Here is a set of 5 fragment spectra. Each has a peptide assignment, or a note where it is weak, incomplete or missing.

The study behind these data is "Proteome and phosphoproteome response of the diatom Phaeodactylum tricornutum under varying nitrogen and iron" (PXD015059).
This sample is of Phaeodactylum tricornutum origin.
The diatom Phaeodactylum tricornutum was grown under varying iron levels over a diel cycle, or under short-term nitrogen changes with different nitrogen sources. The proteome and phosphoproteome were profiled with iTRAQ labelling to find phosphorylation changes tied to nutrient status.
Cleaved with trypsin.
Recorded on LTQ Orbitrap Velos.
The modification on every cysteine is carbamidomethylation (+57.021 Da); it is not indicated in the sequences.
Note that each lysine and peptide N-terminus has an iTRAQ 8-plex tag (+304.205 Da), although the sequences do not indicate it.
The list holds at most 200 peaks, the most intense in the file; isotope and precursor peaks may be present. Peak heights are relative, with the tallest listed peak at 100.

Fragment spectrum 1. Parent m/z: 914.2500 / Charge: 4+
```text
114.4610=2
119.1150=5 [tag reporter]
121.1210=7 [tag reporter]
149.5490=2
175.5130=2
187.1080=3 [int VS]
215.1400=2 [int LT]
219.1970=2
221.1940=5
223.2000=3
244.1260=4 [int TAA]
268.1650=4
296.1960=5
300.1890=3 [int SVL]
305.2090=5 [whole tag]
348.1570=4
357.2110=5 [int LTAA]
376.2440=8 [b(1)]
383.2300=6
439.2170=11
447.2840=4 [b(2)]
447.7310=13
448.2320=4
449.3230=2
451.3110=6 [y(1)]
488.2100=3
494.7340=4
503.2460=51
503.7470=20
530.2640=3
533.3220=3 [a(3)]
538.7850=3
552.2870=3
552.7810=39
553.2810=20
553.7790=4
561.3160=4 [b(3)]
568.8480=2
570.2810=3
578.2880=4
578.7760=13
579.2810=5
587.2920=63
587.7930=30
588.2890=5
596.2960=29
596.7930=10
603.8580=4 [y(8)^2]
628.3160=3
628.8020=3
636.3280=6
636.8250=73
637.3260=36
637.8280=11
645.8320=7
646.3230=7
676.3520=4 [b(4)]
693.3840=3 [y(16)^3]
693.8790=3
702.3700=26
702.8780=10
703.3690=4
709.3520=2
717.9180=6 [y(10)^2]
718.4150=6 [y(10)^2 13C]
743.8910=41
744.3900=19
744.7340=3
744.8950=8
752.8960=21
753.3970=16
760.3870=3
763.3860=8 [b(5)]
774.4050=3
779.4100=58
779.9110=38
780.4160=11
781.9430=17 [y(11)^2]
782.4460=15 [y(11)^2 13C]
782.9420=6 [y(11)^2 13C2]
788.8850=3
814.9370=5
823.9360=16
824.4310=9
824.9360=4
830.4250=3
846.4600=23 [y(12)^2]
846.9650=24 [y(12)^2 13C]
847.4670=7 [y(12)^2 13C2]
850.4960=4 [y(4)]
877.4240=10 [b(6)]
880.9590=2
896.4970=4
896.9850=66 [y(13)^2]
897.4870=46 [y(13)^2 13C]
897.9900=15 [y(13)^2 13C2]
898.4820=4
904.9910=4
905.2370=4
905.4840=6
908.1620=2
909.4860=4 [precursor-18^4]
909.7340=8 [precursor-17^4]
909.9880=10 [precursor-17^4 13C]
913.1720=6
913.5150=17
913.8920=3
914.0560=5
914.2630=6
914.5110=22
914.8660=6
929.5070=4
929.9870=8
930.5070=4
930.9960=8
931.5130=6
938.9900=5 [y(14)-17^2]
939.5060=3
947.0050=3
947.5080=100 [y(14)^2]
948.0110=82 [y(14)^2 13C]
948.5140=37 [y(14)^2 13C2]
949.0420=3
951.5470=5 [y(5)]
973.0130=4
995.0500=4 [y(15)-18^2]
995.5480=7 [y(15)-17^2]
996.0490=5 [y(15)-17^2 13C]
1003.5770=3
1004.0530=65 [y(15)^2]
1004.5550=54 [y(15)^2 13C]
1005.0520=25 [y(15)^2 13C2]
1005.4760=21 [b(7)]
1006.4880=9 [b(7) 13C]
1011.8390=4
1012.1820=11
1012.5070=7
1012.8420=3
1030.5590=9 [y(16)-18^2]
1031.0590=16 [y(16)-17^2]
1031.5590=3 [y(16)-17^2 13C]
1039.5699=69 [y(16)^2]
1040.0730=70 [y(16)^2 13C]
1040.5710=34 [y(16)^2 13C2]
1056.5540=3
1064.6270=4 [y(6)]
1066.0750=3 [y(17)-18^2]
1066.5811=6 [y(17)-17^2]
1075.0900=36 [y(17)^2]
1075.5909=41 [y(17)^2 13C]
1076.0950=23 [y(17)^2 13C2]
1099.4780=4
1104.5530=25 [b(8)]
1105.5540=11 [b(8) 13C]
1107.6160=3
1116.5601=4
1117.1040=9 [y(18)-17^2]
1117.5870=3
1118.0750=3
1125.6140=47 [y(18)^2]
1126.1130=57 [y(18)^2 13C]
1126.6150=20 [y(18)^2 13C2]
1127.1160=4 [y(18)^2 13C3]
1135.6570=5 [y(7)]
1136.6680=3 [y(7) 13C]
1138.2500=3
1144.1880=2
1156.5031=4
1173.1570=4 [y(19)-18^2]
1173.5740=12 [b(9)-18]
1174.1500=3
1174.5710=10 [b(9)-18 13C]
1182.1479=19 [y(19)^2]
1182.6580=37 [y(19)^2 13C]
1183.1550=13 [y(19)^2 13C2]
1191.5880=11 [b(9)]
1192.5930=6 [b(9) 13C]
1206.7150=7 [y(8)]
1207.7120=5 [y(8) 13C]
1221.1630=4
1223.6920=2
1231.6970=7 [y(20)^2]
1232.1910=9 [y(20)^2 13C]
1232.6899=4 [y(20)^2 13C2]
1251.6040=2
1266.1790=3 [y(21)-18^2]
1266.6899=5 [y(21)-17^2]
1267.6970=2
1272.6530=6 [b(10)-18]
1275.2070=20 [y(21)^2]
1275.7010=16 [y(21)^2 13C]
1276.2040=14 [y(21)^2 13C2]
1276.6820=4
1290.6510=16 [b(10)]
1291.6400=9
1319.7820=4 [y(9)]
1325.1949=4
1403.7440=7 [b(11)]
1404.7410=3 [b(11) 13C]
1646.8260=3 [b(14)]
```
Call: AANDSNQVSVLTAALTTEQDIAALTNERK via the M+1 peak
Assignment confidence: 0.99
Lower-ranked matches: none close

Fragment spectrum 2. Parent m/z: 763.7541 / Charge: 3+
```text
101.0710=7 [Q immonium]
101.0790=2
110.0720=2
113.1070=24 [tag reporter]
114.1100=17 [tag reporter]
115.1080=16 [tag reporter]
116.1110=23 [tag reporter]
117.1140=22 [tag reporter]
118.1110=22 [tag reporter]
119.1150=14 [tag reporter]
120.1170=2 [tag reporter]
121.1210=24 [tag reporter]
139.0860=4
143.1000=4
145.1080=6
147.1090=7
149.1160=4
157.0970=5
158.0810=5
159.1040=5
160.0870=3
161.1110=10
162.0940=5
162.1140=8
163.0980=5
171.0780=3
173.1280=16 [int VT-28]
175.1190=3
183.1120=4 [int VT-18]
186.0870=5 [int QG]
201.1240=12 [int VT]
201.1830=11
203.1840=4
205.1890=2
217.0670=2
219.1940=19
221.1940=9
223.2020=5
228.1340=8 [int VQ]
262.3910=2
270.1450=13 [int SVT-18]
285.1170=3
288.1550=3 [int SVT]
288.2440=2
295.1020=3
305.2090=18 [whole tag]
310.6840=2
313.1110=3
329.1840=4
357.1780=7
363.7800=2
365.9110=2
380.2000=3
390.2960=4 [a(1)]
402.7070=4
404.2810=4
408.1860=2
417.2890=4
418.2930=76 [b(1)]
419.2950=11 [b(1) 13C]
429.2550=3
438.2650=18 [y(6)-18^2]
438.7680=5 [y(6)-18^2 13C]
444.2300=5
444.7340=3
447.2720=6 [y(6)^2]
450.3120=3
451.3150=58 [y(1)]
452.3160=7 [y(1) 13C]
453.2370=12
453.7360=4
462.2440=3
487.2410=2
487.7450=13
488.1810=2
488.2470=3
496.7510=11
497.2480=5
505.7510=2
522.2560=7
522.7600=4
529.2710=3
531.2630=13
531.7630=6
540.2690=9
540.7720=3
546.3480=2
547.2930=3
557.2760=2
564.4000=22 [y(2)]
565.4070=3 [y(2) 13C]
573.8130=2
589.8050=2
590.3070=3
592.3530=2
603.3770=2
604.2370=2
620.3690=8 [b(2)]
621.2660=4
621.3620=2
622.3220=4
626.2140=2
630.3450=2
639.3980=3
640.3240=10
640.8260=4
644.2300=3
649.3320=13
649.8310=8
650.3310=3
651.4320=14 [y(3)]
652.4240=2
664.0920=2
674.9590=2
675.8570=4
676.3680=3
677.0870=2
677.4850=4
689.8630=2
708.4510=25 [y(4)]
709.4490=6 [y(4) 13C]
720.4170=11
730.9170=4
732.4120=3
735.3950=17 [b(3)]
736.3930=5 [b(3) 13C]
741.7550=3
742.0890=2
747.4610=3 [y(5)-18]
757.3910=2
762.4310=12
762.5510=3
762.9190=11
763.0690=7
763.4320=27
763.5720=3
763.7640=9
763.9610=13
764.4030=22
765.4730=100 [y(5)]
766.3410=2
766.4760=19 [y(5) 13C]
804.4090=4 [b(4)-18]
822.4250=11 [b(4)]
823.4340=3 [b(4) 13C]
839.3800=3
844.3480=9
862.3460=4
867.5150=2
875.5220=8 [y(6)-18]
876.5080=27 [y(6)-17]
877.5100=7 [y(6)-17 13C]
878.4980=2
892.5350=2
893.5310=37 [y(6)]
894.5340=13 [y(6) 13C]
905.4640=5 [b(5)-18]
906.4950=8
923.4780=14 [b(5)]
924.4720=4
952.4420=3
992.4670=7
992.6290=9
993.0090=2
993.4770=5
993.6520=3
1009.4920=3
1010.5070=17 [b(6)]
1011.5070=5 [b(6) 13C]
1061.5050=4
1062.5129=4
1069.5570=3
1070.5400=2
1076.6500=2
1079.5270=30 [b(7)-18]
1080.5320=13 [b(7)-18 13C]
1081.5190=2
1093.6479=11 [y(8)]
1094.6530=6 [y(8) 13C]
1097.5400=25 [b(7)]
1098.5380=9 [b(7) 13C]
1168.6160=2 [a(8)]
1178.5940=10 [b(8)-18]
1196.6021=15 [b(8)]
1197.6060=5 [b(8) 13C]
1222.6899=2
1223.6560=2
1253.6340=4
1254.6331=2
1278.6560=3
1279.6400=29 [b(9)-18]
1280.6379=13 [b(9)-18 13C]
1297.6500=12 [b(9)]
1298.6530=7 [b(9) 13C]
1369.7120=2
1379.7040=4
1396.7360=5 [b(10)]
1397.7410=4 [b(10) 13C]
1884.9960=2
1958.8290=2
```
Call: IW(+15.99)DSTSSVTVQGGSLK
Assignment confidence: 0.90
Lower-ranked matches: none close

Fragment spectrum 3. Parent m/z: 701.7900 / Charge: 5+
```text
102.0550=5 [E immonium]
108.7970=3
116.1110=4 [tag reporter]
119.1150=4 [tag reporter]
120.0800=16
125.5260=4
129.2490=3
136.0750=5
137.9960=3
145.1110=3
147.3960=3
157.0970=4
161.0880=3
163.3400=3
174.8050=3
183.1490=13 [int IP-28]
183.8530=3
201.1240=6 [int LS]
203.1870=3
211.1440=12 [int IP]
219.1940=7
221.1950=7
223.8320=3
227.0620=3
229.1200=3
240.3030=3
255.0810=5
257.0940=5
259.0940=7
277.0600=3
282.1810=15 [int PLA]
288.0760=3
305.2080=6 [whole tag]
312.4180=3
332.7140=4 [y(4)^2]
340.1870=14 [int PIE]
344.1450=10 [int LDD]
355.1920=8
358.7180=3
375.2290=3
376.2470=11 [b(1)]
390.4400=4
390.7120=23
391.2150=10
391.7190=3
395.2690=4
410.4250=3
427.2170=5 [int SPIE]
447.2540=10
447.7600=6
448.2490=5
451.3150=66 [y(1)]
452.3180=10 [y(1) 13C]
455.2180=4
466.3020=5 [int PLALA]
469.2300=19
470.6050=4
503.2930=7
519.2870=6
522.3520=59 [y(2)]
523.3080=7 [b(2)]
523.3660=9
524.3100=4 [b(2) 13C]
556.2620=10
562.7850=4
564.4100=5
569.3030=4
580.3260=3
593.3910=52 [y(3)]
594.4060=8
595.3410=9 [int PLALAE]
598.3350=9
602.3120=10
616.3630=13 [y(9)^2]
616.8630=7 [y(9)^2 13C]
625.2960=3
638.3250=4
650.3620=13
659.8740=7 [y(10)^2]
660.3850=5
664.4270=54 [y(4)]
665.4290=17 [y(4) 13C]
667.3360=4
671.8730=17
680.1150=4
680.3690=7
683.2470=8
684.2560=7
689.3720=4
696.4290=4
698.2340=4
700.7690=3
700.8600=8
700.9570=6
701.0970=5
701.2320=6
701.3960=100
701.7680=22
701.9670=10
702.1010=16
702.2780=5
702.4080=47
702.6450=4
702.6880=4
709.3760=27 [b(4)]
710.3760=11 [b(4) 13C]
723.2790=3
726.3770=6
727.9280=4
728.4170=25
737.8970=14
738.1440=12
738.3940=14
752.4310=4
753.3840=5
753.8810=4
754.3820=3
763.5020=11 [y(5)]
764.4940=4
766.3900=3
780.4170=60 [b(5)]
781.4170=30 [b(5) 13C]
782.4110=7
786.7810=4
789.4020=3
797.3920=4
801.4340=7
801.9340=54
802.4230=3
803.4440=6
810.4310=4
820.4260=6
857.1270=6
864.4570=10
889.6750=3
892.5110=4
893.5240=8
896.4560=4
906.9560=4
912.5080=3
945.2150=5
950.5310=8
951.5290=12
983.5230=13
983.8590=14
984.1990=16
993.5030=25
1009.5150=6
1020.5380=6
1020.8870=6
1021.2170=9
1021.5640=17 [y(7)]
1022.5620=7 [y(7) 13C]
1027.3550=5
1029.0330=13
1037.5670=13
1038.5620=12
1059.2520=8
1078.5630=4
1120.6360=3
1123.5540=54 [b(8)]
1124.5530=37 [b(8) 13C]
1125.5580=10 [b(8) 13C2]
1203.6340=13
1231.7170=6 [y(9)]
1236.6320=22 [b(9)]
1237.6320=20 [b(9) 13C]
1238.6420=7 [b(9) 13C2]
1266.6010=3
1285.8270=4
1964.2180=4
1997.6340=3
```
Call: AFADALDDIPLALAENAGLSPIEEVAAAK via the M+1 peak
Assignment confidence: 0.90
Lower-ranked matches: AFADALDDIPLALAEN(+0.98)AGLSPIEEVAAAK [0.10]

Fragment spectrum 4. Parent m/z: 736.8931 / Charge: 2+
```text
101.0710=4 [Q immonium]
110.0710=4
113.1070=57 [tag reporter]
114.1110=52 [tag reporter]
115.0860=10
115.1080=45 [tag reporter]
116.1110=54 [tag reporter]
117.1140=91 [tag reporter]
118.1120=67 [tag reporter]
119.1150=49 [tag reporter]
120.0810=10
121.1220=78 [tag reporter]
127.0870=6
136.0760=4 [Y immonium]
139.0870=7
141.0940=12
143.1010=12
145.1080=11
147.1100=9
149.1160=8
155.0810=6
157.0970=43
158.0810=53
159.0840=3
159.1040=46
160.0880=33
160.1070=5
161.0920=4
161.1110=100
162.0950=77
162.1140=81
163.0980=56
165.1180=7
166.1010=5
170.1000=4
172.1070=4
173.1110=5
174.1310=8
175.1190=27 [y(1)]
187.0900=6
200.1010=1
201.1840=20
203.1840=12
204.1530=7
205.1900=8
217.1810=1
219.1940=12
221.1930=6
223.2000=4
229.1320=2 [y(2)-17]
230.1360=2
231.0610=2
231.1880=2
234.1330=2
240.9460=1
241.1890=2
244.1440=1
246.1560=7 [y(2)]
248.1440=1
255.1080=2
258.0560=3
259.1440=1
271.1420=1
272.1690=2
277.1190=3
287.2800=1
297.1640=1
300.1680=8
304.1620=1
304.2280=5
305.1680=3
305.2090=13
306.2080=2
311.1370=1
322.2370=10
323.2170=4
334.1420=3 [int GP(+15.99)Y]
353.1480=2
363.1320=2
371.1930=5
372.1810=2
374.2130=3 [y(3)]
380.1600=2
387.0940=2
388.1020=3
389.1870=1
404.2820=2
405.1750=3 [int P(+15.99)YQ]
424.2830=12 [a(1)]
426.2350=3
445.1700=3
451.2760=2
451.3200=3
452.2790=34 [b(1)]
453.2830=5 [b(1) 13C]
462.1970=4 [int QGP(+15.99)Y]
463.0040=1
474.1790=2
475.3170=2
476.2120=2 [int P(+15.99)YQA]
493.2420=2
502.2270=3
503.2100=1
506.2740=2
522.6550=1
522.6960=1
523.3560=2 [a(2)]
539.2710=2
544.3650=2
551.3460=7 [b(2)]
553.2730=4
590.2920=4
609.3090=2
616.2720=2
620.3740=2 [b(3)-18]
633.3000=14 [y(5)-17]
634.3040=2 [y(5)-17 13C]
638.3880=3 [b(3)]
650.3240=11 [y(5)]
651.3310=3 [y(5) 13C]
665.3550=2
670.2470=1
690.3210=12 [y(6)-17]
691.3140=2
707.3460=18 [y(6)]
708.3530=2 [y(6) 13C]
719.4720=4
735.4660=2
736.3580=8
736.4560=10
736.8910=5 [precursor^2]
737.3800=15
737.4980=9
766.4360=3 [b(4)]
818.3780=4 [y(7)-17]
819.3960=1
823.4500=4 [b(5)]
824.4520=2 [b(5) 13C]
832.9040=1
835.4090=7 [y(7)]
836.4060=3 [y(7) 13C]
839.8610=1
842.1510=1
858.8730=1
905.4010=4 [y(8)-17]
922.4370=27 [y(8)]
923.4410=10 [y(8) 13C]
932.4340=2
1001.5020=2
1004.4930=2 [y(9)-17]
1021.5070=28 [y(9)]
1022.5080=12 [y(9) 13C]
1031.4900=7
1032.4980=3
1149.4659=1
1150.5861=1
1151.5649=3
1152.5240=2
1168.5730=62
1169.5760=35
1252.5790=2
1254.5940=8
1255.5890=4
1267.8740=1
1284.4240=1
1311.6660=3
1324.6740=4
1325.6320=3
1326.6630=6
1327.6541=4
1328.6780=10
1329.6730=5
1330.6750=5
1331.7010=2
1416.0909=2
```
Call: FVSQGP(+15.99)YQAR
Assignment confidence: 0.60
Lower-ranked matches: none close

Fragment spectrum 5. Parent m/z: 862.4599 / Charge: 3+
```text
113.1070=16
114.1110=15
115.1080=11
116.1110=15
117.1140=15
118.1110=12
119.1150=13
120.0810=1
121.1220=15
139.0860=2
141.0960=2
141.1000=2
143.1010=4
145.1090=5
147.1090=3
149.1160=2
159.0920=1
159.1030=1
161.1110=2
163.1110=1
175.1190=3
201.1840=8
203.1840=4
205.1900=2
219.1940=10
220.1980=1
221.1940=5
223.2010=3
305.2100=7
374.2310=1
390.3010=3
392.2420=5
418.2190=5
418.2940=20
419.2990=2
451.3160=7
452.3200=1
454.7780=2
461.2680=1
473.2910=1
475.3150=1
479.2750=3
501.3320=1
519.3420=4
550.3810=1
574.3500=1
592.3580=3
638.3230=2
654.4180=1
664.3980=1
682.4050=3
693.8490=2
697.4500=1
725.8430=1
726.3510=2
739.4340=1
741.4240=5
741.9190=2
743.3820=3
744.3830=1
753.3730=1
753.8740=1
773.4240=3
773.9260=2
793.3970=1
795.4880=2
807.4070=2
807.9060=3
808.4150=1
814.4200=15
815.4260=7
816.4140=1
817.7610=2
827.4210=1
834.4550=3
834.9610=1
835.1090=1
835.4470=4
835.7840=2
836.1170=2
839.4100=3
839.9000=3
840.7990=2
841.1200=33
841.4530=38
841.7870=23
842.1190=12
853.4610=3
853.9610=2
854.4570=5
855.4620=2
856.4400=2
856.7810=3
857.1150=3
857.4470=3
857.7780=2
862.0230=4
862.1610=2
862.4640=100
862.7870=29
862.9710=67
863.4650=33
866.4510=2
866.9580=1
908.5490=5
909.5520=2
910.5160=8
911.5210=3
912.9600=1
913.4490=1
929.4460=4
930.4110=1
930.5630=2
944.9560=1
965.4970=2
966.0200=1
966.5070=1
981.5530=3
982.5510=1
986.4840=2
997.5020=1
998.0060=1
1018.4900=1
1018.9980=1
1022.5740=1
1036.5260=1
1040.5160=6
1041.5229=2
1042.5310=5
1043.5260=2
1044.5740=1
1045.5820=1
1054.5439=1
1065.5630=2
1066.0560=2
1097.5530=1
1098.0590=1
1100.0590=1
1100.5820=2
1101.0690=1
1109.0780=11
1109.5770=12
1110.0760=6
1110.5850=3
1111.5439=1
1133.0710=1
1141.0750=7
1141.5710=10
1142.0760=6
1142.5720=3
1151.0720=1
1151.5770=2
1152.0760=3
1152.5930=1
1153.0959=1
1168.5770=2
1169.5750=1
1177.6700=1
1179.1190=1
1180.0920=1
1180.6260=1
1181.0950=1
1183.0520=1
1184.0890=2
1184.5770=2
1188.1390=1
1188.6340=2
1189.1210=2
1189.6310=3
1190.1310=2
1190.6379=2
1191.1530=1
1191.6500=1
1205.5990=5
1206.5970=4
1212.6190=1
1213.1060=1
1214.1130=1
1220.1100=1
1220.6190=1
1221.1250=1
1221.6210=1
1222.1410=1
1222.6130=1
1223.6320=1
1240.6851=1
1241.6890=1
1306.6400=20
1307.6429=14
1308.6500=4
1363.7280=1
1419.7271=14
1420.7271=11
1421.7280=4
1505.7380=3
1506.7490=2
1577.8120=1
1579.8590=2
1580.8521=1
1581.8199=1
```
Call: not identified